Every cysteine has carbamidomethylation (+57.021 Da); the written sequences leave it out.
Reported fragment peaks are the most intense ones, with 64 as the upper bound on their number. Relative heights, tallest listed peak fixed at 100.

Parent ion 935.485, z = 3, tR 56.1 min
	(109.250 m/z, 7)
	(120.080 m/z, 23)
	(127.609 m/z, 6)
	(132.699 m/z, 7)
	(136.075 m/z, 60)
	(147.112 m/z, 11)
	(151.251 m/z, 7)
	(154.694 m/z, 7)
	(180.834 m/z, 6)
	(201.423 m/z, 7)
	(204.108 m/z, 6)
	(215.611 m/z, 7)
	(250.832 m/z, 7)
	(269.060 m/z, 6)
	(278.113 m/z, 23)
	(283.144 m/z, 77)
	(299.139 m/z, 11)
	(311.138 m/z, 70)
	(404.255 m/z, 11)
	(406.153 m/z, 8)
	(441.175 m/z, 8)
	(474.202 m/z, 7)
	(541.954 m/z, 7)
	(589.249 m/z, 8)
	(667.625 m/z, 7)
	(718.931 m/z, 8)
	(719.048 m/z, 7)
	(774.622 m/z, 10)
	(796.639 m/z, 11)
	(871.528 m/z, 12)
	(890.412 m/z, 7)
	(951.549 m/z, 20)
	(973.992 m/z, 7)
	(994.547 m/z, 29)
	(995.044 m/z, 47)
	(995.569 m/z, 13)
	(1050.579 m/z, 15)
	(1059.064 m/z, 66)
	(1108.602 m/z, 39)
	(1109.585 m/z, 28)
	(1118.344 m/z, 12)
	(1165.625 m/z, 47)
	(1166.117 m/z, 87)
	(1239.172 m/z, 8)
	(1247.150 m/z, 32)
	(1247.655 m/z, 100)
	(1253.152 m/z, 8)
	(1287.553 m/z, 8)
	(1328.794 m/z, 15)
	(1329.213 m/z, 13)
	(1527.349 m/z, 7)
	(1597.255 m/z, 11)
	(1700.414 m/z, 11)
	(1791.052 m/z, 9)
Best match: FYYNVESCGSLRPETIVLSALSGLK picked at isotope +1
Conf.: 90%
Other contenders: nothing close
Taxon: Homo sapiens; Precursor neutral mass: 2803.433 Da (M+1 peak)
Explained peaks:
mz,ion
120.080,imm. F
136.075,imm. Y
147.112,y1
278.113,YN internal
283.144,a2
311.138,b2
404.255,y4
441.175,YYN internal
474.202,b3
994.547,y19(2+)
995.044,y19(2+) M+1
1059.064,y20(2+)
1108.602,y21(2+)
1165.625,y22(2+)
1166.117,y22(2+) M+1
1247.150,y23(2+)
1247.655,y23(2+) M+1

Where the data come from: Species: Homo sapiens. The digestion used trypsin. The experiment used HCD for fragmentation.